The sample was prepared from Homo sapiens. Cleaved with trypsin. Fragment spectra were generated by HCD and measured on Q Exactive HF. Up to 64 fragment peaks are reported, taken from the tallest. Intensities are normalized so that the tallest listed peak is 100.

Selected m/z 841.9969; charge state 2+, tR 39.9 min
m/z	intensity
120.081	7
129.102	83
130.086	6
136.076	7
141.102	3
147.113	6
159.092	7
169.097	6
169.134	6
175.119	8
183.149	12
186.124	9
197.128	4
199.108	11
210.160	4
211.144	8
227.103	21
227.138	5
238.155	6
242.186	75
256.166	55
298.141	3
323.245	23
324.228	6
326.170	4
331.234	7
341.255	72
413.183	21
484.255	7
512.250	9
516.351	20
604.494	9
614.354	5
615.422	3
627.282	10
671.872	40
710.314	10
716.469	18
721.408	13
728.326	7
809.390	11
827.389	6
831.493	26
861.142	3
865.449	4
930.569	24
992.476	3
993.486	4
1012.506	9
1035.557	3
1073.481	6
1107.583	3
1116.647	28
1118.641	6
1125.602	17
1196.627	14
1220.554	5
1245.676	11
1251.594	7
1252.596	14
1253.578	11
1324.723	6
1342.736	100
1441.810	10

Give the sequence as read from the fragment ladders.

Neutral mass 1681.979 Da (precursor m/z 841.9969, 2+).

y ions read from the C-terminal end; the starting point is water plus a proton (19.018):
y1 147.113: +128.095 = K
y3 331.234: +184.121 = a gap consistent with A + L/I
y4 516.351: +185.117 = K(+57.02)
y5 615.422: +99.071 = V
y6 716.469: +101.047 = T
y7 831.493: +115.024 = D
y8 930.569: +99.076 = V
y9 1116.647: +186.078 = W
y10 1245.676: +129.029 = E
y11 1342.736: +97.060 = P
y12 1441.810: +99.074 = V
MH+ - last y ion: 241.18 = a gap consistent with K + L/I

Reading from the N-terminal end, the b series starts at a proton (1.007):
b2 242.186: +241.179 = a gap consistent with K + L/I
b3 341.255: +99.069 = V

The steps fix [241.179]VPEWVDTVK(cam)[184.121]K, where a mass stands for residues that they leave open.

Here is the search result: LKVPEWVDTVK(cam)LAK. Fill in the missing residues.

241.179: LK, 241.179 by calculation
184.121: LA, 184.121 by calculation
Peptide mass: 1681.977 Da (calculated).

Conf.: 0.90
Fragment annotation: y1 147.113; y3 331.234; y4 516.351; y5 615.422; y6 716.469; y7 831.493; y8 930.569; y9 1116.647; y10 1245.676; y11 1342.736; y11++ 671.872; y12 1441.810; y12++ 721.408; b2 242.186; b3 341.255; y1-H2O 129.102; y1-NH3 130.086; y11-H2O 1324.723; b3-H2O 323.245; b3-NH3 324.228; int(VP-CO) 169.134; int(VP) 197.128; int(PE-CO) 199.108; int(PE) 227.103; int(VPE) 326.170; int(PEW) 413.183; int(VPEW) 512.250; int(PEWVD) 627.282; int(PEWVDT) 728.326; Imm-W 159.092